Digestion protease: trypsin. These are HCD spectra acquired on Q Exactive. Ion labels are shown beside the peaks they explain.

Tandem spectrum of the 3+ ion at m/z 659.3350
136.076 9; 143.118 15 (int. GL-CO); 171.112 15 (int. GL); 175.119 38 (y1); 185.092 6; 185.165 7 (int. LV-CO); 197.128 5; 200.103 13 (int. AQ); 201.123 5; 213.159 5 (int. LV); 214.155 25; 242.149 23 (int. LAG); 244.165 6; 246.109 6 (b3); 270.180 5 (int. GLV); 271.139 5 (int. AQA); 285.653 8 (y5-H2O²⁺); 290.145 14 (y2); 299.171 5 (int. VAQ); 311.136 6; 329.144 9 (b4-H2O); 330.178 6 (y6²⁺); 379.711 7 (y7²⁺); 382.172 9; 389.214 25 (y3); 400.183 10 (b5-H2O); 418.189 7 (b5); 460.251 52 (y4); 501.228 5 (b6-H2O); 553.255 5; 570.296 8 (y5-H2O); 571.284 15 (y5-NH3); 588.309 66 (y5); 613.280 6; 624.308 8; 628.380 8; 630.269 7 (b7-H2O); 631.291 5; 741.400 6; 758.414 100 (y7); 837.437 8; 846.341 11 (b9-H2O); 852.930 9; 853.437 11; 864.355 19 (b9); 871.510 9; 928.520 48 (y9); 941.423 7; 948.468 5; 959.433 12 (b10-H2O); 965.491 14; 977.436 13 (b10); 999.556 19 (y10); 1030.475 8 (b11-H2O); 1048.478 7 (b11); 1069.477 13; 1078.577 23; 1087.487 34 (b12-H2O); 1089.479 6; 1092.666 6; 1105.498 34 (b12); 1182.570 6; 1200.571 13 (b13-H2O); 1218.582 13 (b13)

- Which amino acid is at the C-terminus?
  That is arginine (R).

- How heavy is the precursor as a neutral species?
  Computed: 1974.983 Da. Method: (m/z − 1.00728) × 3.

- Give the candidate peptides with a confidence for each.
  SGTTATETDLAGLVAQAVDR
P(correct): 0.99
Alternative assignments: none in contention

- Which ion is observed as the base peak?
  m/z 758.414 is y7: the last 7 residues (VAQAVDR), charge 1+.